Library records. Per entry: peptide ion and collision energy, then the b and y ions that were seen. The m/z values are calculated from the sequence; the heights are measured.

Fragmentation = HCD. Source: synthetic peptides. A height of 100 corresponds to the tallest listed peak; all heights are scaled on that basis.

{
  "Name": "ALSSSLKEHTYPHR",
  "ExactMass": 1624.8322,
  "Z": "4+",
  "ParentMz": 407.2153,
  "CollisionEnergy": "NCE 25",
  "masses": [175.119, 185.128, 205.119, 286.651, 312.178, 337.174, 409.231, 423.223, 446.225, 452.234, 470.225, 481.244, 518.939, 534.273, 572.294, 590.815, 634.331, 673.342, 677.847, 721.363, 726.367, 810.401, 939.443],
  "heights": [6, 13, 4, 2, 2, 3, 39, 8, 5, 9, 2, 100, 17, 6, 9, 8, 25, 7, 15, 10, 2, 2, 1],
  "ion": ["y1", "b2", "y3²⁺", "y4²⁺", "y2", "y5²⁺", "y3", "y10³⁺", "b5", "y11³⁺", "y7²⁺", "y12³⁺", "y13³⁺", "y8²⁺", "y4", "y9²⁺", "y10²⁺", "y5", "y11²⁺", "y12²⁺", "b13²⁺", "y6", "y7"]
}

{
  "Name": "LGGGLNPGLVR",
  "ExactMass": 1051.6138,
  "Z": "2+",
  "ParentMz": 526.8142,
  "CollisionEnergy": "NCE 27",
  "masses": [171.113, 175.119, 228.134, 271.176, 274.187, 285.156, 328.198, 384.740, 387.271, 398.240, 441.761, 444.293, 470.272, 512.283, 541.346, 655.389, 666.357, 768.473, 825.494, 882.516, 939.537],
  "heights": [18, 7, 14, 4, 8, 26, 5, 1, 2, 10, 7, 5, 10, 11, 100, 43, 1, 6, 6, 15, 26],
  "ion": ["b2", "y1", "b3", "y5²⁺", "y2", "b4", "y6²⁺", "y7²⁺", "y3", "b5", "y9²⁺", "y4", "y10²⁺", "b6", "y5", "y6", "b8", "y7", "y8", "y9", "y10"]
}

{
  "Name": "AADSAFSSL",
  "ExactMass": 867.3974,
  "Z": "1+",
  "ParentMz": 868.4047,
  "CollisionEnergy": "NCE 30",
  "masses": [143.081, 219.134, 258.108, 345.140, 416.178, 453.234, 563.246, 650.278],
  "heights": [23, 35, 53, 89, 100, 26, 37, 16],
  "ion": ["b2", "y2", "b3", "b4", "b5", "y4", "b6", "b7"]
}

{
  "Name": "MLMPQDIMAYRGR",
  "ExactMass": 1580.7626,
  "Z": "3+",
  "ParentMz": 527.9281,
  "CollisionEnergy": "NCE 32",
  "masses": [175.119, 232.140, 245.132, 376.172, 433.737, 491.250, 555.280, 603.806, 622.342, 669.326, 725.868, 753.382, 866.466, 981.493],
  "heights": [3, 1, 26, 2, 15, 6, 9, 100, 1, 44, 11, 2, 2, 2],
  "ion": ["y1", "y2", "b2", "b3", "y7²⁺", "y8²⁺", "y9²⁺", "y10²⁺", "y5", "y11²⁺", "y12²⁺", "y6", "y7", "y8"]
}

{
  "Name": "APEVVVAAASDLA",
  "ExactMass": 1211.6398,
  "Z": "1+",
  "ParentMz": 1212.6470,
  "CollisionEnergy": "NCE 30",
  "masses": [169.097, 298.140, 397.208, 496.277, 595.345, 666.382, 717.378, 737.419, 808.456, 895.488, 1010.515, 1123.599],
  "heights": [6, 29, 55, 100, 95, 76, 3, 62, 25, 6, 14, 3],
  "ion": ["b2", "b3", "b4", "b5", "b6", "b7", "y8", "b8", "b9", "b10", "b11", "b12"]
}

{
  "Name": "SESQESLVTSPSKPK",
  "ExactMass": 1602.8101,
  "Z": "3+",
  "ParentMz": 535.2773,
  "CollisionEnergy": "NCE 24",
  "masses": [217.082, 244.166, 278.676, 304.114, 322.192, 372.716, 422.250, 522.308, 556.345, 561.215, 586.830, 643.377, 648.247, 650.859, 694.375, 744.425, 758.896, 761.331, 843.493, 860.400, 1043.609],
  "heights": [26, 2, 4, 2, 3, 3, 2, 3, 10, 1, 6, 5, 1, 7, 100, 12, 4, 3, 3, 2, 1],
  "ion": ["b2", "y2", "y5²⁺", "b3", "y6²⁺", "y7²⁺", "y8²⁺", "y10²⁺", "y5", "b5", "y11²⁺", "y6", "b6", "y12²⁺", "y13²⁺", "y7", "y14²⁺", "b7", "y8", "b8", "y10"]
}

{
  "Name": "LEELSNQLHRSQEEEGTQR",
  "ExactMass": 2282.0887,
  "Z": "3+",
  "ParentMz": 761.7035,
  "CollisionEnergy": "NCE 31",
  "masses": [175.119, 243.134, 372.177, 461.247, 485.261, 572.293, 590.289, 610.287, 678.816, 719.332, 735.358, 782.889, 799.388, 814.394, 848.374, 856.409, 899.925, 911.932, 956.467, 976.433, 1020.988, 1063.465, 1085.510],
  "heights": [6, 58, 42, 9, 6, 3, 6, 31, 41, 9, 28, 5, 17, 3, 11, 33, 100, 3, 45, 3, 84, 8, 23],
  "ion": ["y1", "b2", "b3", "y4", "b4", "b5", "y5", "y10²⁺", "y11²⁺", "y6", "y12²⁺", "b13²⁺", "y13²⁺", "b7", "y7", "y14²⁺", "y15²⁺", "b15²⁺", "y16²⁺", "y8", "y17²⁺", "y9", "y18²⁺"]
}

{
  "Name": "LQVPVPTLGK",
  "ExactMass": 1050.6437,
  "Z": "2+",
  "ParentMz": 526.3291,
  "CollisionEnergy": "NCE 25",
  "masses": [242.150, 341.218, 356.224, 405.758, 515.319, 711.440, 810.508],
  "heights": [89, 33, 3, 4, 9, 100, 44],
  "ion": ["b2", "b3", "y7²⁺", "y8²⁺", "y5", "y7", "y8"]
}

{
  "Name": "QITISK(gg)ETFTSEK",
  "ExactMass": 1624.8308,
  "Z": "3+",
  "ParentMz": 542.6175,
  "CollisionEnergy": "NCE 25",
  "masses": [147.113, 242.150, 306.155, 343.198, 356.679, 363.187, 464.235, 508.275, 542.269, 585.786, 611.304, 642.328, 692.851, 712.351, 749.393, 841.394, 1170.564],
  "heights": [21, 16, 7, 12, 6, 17, 42, 7, 95, 100, 65, 23, 88, 93, 5, 58, 10],
  "ion": ["y1", "b2", "y5²⁺", "b3", "y6²⁺", "y3", "y4", "b8²⁺", "y8²⁺", "y9²⁺", "y5", "y10²⁺", "y11²⁺", "y6", "y12²⁺", "y7", "y9"]
}

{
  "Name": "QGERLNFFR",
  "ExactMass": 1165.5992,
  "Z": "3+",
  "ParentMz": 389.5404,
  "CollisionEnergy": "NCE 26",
  "masses": [175.119, 235.132, 322.187, 426.746, 469.256, 491.267, 496.751, 519.778, 583.299, 584.315, 696.383],
  "heights": [48, 11, 82, 25, 88, 26, 8, 100, 41, 21, 12],
  "ion": ["y1", "y3²⁺", "y2", "y6²⁺", "y3", "y7²⁺", "b8²⁺", "y8²⁺", "y4", "b5", "y5"]
}

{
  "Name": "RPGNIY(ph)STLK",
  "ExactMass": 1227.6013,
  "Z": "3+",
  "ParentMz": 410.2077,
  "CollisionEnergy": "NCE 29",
  "masses": [147.113, 254.161, 260.197, 311.183, 346.157, 361.245, 391.173, 425.226, 448.277, 538.310, 691.306, 804.390],
  "heights": [35, 31, 20, 19, 15, 17, 4, 100, 76, 24, 62, 4],
  "ion": ["y1", "b2", "y2", "b3", "y5²⁺", "y3", "b6²⁺", "b4", "y4", "b5", "y5", "y6"]
}